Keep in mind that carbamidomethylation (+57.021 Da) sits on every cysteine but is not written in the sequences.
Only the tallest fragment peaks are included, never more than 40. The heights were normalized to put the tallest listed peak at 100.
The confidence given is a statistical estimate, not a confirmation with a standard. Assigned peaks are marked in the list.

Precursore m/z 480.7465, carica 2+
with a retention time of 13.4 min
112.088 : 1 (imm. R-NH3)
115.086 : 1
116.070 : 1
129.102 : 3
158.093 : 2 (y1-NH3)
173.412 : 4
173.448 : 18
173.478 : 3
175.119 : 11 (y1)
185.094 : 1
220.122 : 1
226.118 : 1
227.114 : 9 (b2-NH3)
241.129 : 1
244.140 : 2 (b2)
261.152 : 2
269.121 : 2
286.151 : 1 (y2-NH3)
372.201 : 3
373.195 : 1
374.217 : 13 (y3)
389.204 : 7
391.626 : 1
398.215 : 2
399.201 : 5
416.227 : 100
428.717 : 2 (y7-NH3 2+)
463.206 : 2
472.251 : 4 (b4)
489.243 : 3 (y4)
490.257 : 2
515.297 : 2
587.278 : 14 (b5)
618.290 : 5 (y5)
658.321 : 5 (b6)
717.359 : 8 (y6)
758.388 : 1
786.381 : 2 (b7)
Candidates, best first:
  SRVEDAQR [near certain, 99%]
Mass error: -0.0 ppm | Explained intensity: 34% | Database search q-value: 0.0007 | From protein: Outer membrane protein, OMP85 family (HMPREF0397_1768, D5REY3) | Position in protein: 157-164 | Neutral mass: 959.478 Da

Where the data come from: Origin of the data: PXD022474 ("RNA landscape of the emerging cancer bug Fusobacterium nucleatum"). In terms of species, the sample is from Fusobacterium nucleatum subsp. nucleatum ATCC 23726. Experimental condition: strain: ATCC 23726. Digestion of the proteins employed trypsin. Peptides were fragmented with HCD and the spectra were recorded on Orbitrap Fusion.